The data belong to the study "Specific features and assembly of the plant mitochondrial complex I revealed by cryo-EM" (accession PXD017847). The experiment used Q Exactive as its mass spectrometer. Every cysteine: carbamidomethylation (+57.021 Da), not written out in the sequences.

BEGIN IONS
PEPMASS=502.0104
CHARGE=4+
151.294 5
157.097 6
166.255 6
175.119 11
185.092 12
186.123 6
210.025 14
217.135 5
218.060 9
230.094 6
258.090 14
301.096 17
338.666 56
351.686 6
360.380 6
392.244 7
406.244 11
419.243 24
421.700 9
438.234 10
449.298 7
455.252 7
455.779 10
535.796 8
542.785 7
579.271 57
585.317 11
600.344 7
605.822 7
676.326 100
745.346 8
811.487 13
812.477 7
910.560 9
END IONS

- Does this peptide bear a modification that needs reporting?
  No modifications to list.

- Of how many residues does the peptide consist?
  It contains 17 residues.

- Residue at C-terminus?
  R = arginine.

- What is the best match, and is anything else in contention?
  VGKYHLLVCGTTPCMIR
Probability: 99%

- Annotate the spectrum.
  [(175.12, "y_1"), (419.24, "y_3"), (579.27, "y_4"), (676.33, "y_5"), (338.67, "y_5++"), (157.10, "b_2"), (585.32, "b_5"), (811.49, "b_7"), (406.24, "b_7++"), (910.56, "b_8"), (455.78, "b_8++"), (535.80, "b_9++"), (605.82, "b_11-H2O++"), (186.12, "internal GK"), (218.06, "internal CG"), (230.09, "internal PC-CO"), (258.09, "internal PC"), (812.48, "b_7 isotope")]

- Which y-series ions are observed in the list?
  y1, y3, y4 and y5.

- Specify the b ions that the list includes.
  b2, b5, b7, b8 and b9.